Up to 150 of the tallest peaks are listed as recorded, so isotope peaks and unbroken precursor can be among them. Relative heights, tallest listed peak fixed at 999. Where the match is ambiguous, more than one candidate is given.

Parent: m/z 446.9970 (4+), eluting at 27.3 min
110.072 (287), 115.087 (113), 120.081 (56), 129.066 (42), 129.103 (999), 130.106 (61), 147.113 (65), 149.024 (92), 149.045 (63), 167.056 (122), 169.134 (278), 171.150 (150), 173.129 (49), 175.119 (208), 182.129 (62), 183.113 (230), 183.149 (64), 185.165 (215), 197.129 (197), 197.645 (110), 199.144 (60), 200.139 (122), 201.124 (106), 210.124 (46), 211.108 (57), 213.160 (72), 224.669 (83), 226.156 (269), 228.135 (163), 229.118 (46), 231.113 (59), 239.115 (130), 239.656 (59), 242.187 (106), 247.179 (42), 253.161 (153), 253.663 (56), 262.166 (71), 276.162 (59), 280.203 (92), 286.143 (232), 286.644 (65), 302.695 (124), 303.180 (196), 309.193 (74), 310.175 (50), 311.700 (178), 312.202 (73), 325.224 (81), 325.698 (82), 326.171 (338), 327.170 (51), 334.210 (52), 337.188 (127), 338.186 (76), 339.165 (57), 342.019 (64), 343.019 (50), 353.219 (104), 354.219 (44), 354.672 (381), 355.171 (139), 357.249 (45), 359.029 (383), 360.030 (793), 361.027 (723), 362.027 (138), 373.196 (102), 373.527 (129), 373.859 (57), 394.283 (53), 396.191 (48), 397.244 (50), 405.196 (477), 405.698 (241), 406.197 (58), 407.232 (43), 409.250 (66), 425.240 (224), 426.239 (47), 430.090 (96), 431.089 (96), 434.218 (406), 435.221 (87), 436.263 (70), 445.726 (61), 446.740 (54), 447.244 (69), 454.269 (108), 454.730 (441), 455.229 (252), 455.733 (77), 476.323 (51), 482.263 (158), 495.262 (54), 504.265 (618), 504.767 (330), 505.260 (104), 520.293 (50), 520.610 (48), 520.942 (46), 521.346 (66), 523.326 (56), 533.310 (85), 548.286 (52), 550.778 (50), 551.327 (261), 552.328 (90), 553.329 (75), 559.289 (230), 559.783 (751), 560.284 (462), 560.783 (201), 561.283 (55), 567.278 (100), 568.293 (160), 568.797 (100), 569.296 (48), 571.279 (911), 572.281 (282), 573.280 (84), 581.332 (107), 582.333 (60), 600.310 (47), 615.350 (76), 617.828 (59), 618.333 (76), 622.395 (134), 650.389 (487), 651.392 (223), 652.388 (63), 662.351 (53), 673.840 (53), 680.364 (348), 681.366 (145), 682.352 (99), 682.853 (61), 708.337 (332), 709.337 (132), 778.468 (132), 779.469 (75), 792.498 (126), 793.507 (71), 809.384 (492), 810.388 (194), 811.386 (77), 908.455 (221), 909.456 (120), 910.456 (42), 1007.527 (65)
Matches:
1. PKPVEVQVVTHHMQR	0.99
Modified residues: none
Monoisotopic mass: 1783.9516 Da
Error: +4.1 ppm
Share of listed intensity explained: 59%
From protein: Actin-related protein 3B (ACTR3B, Q9P1U1)
Taxon: Homo sapiens
Neutral mass: 1783.959 Da
Residues whose order the peaks leave open: P1-K2, P3-V4
Marked peaks: y1 = 175.12; y2 = 303.18; y3 = 434.22; y4 = 571.28; y4++ = 286.14; y5 = 708.34; y5++ = 354.67; y6 = 809.38; y6++ = 405.20; y7 = 908.46; y7++ = 454.73; y8 = 1007.53; y8++ = 504.27; y9++ = 568.29; y10++ = 617.83; y11++ = 682.35; y13+++ = 520.61; b2 = 226.16; b5++ = 276.16; b6 = 650.39; b6++ = 325.70; y6-H2O++ = 396.19; y8-H2O++ = 495.26; y9-H2O++ = 559.29; y9-NH3++ = 559.78; y11-NH3++ = 673.84; b5-H2O = 533.31; a6 = 622.40; internal PV-CO = 169.13; internal VV-CO = 171.15; internal VT-CO = 173.13; internal VT-H2O = 183.11; internal PV = 197.13; internal VV = 199.14; internal VQ-CO = 200.14; internal VT = 201.12; internal VE-H2O = 211.11; internal VQ = 228.14; internal VE = 229.12; internal TH = 239.12; internal KPV = 325.22; internal PVE = 326.17; internal VTH = 338.19; internal PVEV = 425.24; internal KPVE = 454.27; imm. H = 110.07; y4++ M+1 = 286.64; y5++ M+1 = 355.17; y6++ M+1 = 405.70; y6++ M+2 = 406.20; y3 M+1 = 435.22; y7++ M+1 = 455.23; y7++ M+2 = 455.73; y8++ M+1 = 504.77; y13+++ M+1 = 520.94; y9-NH3++ M+1 = 560.28; y9-NH3++ M+2 = 560.78; y9-NH3++ M+3 = 561.28; y9++ M+1 = 568.80; y9++ M+2 = 569.30; y4 M+1 = 572.28; y4 M+2 = 573.28; y10++ M+1 = 618.33; b6 M+1 = 651.39; y11++ M+1 = 682.85; y5 M+1 = 709.34; y6 M+1 = 810.39; y6 M+2 = 811.39; y7 M+1 = 909.46; y7 M+2 = 910.46

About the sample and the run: organism=Homo sapiens. Protein digestion was performed with trypsin. For these spectra the fragmentation method was HCD.